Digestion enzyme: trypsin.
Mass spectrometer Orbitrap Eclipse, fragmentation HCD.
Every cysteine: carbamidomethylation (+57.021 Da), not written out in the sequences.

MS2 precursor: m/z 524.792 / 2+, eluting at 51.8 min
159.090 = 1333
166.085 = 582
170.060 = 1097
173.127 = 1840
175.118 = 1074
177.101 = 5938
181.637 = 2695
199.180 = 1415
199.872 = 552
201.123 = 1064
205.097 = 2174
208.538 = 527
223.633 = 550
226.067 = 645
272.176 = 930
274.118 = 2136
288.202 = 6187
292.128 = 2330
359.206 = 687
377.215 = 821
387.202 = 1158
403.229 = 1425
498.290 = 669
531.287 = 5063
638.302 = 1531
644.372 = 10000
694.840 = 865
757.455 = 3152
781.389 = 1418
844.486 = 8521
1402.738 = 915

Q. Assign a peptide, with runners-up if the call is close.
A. GFSLLQDLR (confident, 99%)

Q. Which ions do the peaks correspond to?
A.
ion	m/z
y5	644.372
y7	844.486
y2	288.202
a2	177.101
y4	531.287
y6	757.455
b3	292.128
b2	205.097
b3-H2O	274.118
internal SL-CO	173.127
y3	403.229
b4-H2O	387.202
y1	175.118
internal SL	201.123